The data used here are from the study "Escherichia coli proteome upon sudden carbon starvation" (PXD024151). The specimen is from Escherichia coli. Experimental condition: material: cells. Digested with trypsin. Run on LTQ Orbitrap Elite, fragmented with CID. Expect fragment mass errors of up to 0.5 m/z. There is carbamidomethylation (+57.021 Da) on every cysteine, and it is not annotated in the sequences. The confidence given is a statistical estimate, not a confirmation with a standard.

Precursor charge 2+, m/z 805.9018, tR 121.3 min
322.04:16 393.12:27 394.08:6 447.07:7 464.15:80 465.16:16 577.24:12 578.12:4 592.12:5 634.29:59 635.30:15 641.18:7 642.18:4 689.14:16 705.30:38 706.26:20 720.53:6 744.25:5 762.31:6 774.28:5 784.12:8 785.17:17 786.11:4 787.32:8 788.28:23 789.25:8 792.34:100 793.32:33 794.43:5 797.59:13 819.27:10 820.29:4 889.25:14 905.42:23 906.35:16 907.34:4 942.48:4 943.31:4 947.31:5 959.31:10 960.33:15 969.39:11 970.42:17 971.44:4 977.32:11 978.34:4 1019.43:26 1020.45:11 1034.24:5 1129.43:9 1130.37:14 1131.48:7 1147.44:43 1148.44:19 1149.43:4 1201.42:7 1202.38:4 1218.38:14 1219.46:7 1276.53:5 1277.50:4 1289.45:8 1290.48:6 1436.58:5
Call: GNYEQNLSAGIAAFR 99%
Modified residues: none; Chemical formula: C70H107N21O23; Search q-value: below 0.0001; Protein match: sn-glycerol-3-phosphate-binding periplasmic protein UgpB (ugpB, P0AG81); Protein's organism: Escherichia coli; Measured neutral mass: 1609.789 Da; Residues whose order the peaks leave open: G1-Y3, E4-Q5
Peak assignments: 322.04 (y2) | 393.12 (y3) | 394.08 (y3 iso1) | 447.07 (b4-NH3) | 464.15 (y4) | 465.16 (y4 iso1) | 577.24 (y5) | 578.12 (y5 iso1) | 592.12 (b5) | 634.29 (y6) | 635.30 (y6 iso1) | 689.14 (b6-NH3) | 705.30 (y7) | 774.28 (y8-H2O) | 792.34 (y8) | 793.32 (y8 iso1) | 797.59 (parent-NH3^2) | 819.27 (b7) | 820.29 (b7 iso1) | 889.25 (b8-NH3) | 905.42 (y9) | 906.35 (b8) | 907.34 (b8 iso1) | 959.31 (b9-H2O) | 960.33 (b9-NH3) | 977.32 (b9) | 978.34 (b9 iso1) | 1019.43 (y10) | 1020.45 (y10 iso1) | 1034.24 (b10) | 1129.43 (b11-H2O) | 1130.37 (b11-NH3) | 1131.48 (b11-NH3 iso1) | 1147.44 (y11 or b11) | 1201.42 (b12-NH3) | 1202.38 (b12-NH3 iso1) | 1218.38 (b12) | 1219.46 (b12 iso1) | 1276.53 (y12) | 1277.50 (y12 iso1) | 1289.45 (b13) | 1290.48 (b13 iso1) | 1436.58 (b14)